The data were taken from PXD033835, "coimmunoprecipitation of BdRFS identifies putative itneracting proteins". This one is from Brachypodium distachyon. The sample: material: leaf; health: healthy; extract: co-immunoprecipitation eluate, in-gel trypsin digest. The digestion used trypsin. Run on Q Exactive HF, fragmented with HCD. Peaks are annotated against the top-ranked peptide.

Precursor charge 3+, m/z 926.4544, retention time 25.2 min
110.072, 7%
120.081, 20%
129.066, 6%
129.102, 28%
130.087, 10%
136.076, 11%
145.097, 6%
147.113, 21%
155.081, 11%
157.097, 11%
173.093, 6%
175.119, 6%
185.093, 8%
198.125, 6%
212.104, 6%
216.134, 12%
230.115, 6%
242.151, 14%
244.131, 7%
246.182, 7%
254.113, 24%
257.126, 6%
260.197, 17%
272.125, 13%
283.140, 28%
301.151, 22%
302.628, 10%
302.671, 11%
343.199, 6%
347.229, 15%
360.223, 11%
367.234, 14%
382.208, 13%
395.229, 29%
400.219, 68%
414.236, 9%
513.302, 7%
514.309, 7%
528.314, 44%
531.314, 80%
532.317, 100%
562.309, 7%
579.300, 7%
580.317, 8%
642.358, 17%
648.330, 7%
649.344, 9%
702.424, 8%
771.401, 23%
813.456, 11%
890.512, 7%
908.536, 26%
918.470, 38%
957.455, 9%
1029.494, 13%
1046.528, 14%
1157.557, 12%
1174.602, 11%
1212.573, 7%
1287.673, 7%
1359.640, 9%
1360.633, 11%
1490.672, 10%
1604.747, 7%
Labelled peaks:
| m/z | ion |
|---|---|
| 110.072 | immonium H |
| 120.081 | immonium F |
| 129.102 | y1-H2O |
| 130.087 | y1-NH3 |
| 136.076 | immonium Y |
| 145.097 | a2 |
| 147.113 | y1 |
| 155.081 | b2-H2O |
| 173.093 | b2 |
| 216.134 | y4²⁺ |
| 246.182 | y2 |
| 283.140 | b3-H2O |
| 301.151 | b3 |
| 343.199 | y3-NH3 |
| 360.223 | y3 |
| 382.208 | int(PANV) |
| 414.236 | b4 |
| 528.314 | y5 |
| 642.358 | y6 |
| 771.401 | y7 |
| 918.470 | y8 |
| 1029.494 | y9-NH3 |
| 1046.528 | y9 |
| 1157.557 | y10-NH3 |
| 1212.573 | b11 |
| 1287.673 | y11 |
| 1359.640 | b12 |
| 1360.633 | b12 iso1 |
| 1490.672 | b13 |
Candidates, best first:
1) ATQLYENHPSAFMLQQFENPANVK (99%)
Modified residues: none | Elemental formula: C124H185N33O38S | Theoretical neutral mass: 2776.3279 Da | Error: +4.8 ppm | Matched intensity: 43% | Cleavages seen: 15 of 23 | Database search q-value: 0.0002 | Taxon: Brachypodium distachyon | Neutral mass: 2776.341 Da | Order not shown by the fragments: A1-T2, Y5-A11, L14-Q15